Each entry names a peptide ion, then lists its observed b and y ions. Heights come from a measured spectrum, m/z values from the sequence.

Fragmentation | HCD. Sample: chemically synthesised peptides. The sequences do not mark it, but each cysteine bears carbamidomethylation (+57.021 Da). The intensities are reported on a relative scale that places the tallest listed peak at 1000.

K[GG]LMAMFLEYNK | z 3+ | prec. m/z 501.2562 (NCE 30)
147.11  170 "y1" / 261.16  460 "y2" / 333.68  110 "y5^2+" / 356.23  160 "b2" / 424.22  520 "y3" / 487.27  210 "b3" / 553.26  1000 "y4" / 558.31  660 "b4"
666.35  930 "y5" / 689.35  880 "b5" / 813.41  520 "y6" / 836.42  550 "b6" / 944.45  60 "y7" / 949.50  30 "b7" / 1015.49  40 "y8"

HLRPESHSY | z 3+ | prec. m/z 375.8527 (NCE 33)
182.08  1000 "y1" / 204.13  81 "b3^2+" / 251.15  306 "b2" / 252.66  16 "b4^2+" / 269.11  387 "y2" / 317.18  177 "b5^2+" / 360.69  306 "b6^2+" / 406.17  16 "y3"
407.25  113 "b3" / 429.22  194 "b7^2+" / 472.74  161 "b8^2+" / 493.20  32 "y4" / 494.75  32 "y8^2+" / 633.35  371 "b5" / 720.38  436 "b6"

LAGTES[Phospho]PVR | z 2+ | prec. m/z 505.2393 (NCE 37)
175.12  940 "y1" / 185.13  610 "b2" / 242.15  140 "b3" / 274.19  70 "y2" / 371.24  1000 "y3" / 384.67  60 "y6^2+" / 538.24  160 "y4" / 667.28  100 "y5"
825.35  360 "y7" / 896.39  270 "y8"

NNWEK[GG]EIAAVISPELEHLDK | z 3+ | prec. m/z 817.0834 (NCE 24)
147.11  40 "y1" / 229.09  150 "b2" / 415.17  80 "b3" / 490.76  340 "y8^2+" / 534.27  370 "y9^2+" / 550.26  80 "b8^2+" / 585.78  530 "b9^2+" / 590.81  150 "y10^2+"
635.31  400 "b10^2+" / 675.87  100 "y12^2+" / 691.86  150 "b11^2+" / 735.37  160 "b12^2+" / 754.41  70 "y6" / 883.45  90 "y7" / 915.40  60 "b6" / 953.52  100 "y16^2+"
980.50  1000 "y8" / 1018.04  140 "y17^2+" / 1028.48  80 "b7" / 1067.54  940 "y9" / 1099.52  80 "b8" / 1111.08  210 "y18^2+" / 1170.55  280 "b9" / 1180.62  560 "y10"
1269.62  290 "b10" / 1279.69  80 "y11" / 1382.71  70 "b11"

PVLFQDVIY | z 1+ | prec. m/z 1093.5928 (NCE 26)
197.13  90 "b2" / 310.21  150 "b3" / 457.28  200 "b4" / 585.34  370 "b5" / 637.32  40 "y5" / 700.37  770 "b6" / 799.43  1000 "b7" / 912.52  670 "b8"

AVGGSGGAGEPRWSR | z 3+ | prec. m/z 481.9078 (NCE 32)
171.11  70 "b2" / 175.12  30 "y1" / 351.20  80 "y5^2+" / 444.23  10 "y7^2+" / 508.26  30 "y9^2+" / 536.77  70 "y10^2+" / 580.28  60 "y11^2+" / 608.79  80 "y12^2+"
637.31  1000 "y13^2+" / 686.84  10 "y14^2+" / 701.38  20 "y5"

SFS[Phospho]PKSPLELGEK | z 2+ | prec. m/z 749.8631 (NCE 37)
147.11  940 "y1" / 276.16  130 "y2" / 333.18  590 "y3" / 446.26  600 "y4" / 549.31  250 "y10^2+" / 575.30  220 "y5" / 785.44  1000 "y7" / 872.47  970 "y8"
1000.57  380 "y9" / 1097.62  420 "y10"

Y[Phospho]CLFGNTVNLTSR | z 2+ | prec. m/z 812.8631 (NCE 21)
175.12  30 "y1" / 262.15  130 "y2" / 363.20  310 "y3" / 404.07  410 "b2" / 476.28  110 "y4" / 517.15  460 "b3" / 590.33  390 "y5" / 611.33  90 "y11^2+"
664.22  340 "b4" / 689.39  150 "y6" / 691.35  30 "y12^2+" / 721.24  70 "b5" / 790.44  230 "y7" / 835.28  100 "b6" / 904.48  160 "y8" / 936.33  90 "b7"
961.51  1000 "y9" / 1035.40  140 "b8" / 1108.57  600 "y10" / 1149.44  80 "b9" / 1221.66  300 "y11" / 1262.53  160 "b10" / 1363.58  40 "b11" / 1450.61  30 "b12"

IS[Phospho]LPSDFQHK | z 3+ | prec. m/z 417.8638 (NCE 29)
147.11  140 "y1" / 280.15  90 "y4^2+" / 281.09  30 "b2" / 284.17  150 "y2" / 381.18  30 "y6^2+" / 412.23  40 "y3" / 429.71  1000 "y7^2+" / 486.25  20 "y8^2+"
674.33  160 "y5" / 761.36  380 "y6" / 858.41  390 "y7"

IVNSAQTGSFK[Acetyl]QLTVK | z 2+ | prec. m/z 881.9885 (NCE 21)
147.11  180 "y1" / 213.16  180 "b2" / 246.18  190 "y2" / 327.20  260 "b3" / 347.23  440 "y3" / 414.23  190 "b4" / 460.31  140 "y4" / 485.27  390 "b5"
588.37  270 "y5" / 613.33  400 "b6" / 639.86  40 "y11^2+" / 714.38  340 "b7" / 718.89  30 "y13^2+" / 758.48  240 "y6" / 771.40  90 "b8" / 775.91  650 "y14^2+"
825.45  30 "y15^2+" / 858.43  110 "b9" / 905.55  250 "y7" / 992.58  320 "y8" / 1049.60  1000 "y9" / 1150.65  870 "y10" / 1175.61  90 "b11" / 1278.71  810 "y11"
1303.66  80 "b12" / 1349.74  220 "y12" / 1416.75  150 "b13" / 1436.77  150 "y13" / 1517.80  40 "b14" / 1550.82  40 "y14"

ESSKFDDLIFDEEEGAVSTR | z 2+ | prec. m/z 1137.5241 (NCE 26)
363.20  333 "y3" / 590.33  167 "y6" / 694.30  167 "b6" / 809.33  333 "b7" / 922.42  167 "b8" / 977.45  333 "y9" / 1035.50  500 "b9" / 1092.48  333 "y10"
1239.55  1000 "y11" / 1352.63  333 "y12" / 1465.72  167 "y13"

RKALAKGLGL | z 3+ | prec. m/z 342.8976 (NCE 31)
132.10  1000 "y1" / 178.62  120 "b3^2+" / 189.12  570 "y2" / 235.17  120 "b4^2+" / 285.20  270 "b2" / 334.73  160 "b6^2+" / 356.24  440 "b3" / 363.24  460 "b7^2+"
419.78  70 "b8^2+" / 448.30  140 "b9^2+" / 469.32  210 "b4" / 487.32  230 "y5" / 540.36  540 "b5" / 558.36  380 "y6" / 668.46  200 "b6" / 671.45  40 "y7"
725.48  390 "b7"

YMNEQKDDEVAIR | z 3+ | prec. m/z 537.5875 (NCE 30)
175.12  120 "y1" / 229.66  20 "y4^2+" / 288.20  70 "y2" / 295.11  110 "b2" / 359.24  270 "y3" / 409.15  30 "b3" / 458.31  190 "y4" / 473.25  60 "y8^2+"
537.28  120 "y9^2+" / 587.35  140 "y5" / 601.80  90 "y10^2+" / 658.83  1000 "y11^2+" / 702.38  140 "y6" / 724.35  490 "y12^2+" / 817.41  320 "y7" / 945.50  150 "y8"
1073.56  60 "y9" / 1153.45  40 "b9"

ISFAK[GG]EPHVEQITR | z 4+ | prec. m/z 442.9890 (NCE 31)
175.12  360 "y1" / 201.12  430 "b2" / 276.17  600 "y2" / 375.20  110 "b9^3+" / 389.25  470 "y3" / 441.74  490 "y7^2+" / 444.23  60 "b7^2+" / 490.27  1000 "y8^2+"
517.31  250 "y4" / 523.61  100 "y12^3+" / 554.79  160 "y9^2+" / 646.35  450 "y5" / 675.86  470 "y10^2+" / 711.38  750 "y11^2+" / 745.42  410 "y6" / 882.48  100 "y7"
979.53  530 "y8" / 1108.57  70 "y9"